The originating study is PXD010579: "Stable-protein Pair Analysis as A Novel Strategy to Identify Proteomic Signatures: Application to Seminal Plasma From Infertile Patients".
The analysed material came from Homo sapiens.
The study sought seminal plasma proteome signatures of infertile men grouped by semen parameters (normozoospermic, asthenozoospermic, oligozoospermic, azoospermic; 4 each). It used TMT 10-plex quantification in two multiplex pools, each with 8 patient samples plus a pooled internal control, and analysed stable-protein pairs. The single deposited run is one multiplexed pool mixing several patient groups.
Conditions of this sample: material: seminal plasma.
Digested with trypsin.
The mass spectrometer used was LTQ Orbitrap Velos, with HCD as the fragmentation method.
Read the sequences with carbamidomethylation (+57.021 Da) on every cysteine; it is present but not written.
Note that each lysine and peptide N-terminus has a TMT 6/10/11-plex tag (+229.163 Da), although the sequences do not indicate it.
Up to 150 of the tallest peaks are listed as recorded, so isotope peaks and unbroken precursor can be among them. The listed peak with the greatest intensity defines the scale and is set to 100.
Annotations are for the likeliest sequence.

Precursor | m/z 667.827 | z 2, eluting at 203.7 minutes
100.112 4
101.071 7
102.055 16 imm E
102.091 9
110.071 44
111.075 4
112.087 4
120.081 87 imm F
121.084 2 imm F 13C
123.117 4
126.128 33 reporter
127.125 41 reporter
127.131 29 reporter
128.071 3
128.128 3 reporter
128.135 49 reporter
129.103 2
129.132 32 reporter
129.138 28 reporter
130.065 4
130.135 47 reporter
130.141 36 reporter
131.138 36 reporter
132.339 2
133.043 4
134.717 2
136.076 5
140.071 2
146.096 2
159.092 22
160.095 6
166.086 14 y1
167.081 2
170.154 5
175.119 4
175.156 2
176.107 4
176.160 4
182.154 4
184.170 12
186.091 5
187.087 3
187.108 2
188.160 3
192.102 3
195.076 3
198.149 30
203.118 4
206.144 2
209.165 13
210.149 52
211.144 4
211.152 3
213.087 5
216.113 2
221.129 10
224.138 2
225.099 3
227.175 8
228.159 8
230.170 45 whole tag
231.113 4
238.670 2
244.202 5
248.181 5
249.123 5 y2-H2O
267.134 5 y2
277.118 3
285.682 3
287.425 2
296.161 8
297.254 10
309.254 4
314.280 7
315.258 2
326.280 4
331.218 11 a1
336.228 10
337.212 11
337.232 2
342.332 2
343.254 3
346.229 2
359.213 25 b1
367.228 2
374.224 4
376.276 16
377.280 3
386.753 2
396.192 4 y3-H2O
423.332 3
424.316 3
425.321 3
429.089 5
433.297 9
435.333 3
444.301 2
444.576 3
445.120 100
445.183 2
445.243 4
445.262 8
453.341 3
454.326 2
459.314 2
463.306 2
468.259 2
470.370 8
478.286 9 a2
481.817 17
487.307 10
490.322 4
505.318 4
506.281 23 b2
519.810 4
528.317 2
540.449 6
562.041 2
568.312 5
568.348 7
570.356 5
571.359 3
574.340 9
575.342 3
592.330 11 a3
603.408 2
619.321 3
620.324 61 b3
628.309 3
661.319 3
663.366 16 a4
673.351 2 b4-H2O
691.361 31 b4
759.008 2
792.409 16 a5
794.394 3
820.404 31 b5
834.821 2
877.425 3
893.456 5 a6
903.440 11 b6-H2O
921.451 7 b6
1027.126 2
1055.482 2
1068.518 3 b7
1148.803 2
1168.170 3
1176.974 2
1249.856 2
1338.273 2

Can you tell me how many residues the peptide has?
9 residues long.

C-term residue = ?
F, phenylalanine.

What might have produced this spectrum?
EFNAETFTF, confident, 99%

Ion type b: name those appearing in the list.
b1, b2, b3, b4, b5, b6 and b7.